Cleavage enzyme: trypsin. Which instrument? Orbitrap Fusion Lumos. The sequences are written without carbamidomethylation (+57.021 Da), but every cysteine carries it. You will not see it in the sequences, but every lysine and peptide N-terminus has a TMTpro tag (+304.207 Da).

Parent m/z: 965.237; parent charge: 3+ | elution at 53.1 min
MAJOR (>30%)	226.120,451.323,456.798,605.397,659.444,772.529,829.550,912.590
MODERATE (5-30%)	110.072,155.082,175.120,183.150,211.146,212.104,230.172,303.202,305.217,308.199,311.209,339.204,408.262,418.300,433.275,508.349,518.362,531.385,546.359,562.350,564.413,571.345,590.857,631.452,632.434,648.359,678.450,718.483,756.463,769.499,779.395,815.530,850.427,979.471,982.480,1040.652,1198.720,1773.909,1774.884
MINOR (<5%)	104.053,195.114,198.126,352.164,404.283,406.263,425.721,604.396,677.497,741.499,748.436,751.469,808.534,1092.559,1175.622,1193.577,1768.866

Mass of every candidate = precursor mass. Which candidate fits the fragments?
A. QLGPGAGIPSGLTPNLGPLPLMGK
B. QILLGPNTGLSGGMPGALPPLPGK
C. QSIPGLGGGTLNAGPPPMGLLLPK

B, namely QILLGPNTGLSGGMPGALPPLPGK.

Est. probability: 99%
Fragment assignments: 104.053 -> imm(M), 155.082 -> int. GP, 183.150 -> int. LP-CO, 195.114 -> int. PP, 211.146 -> int. LP, 212.104 -> int. PN, 226.120 -> int. PGA, 303.202 -> y3++, 305.217 -> intact tag, 308.199 -> int. LPP, 339.204 -> int. PGAL, 433.275 -> b1, 451.323 -> y1, 456.798 -> y6++, 508.349 -> y2, 518.362 -> a2, 546.359 -> b2, 605.397 -> y3, 631.452 -> a3, 659.444 -> b3, 718.483 -> y4, 748.436 -> y13++, 772.529 -> b4, 815.530 -> y5, 829.550 -> b5, 912.590 -> y6, 1040.652 -> b7, 1198.720 -> b9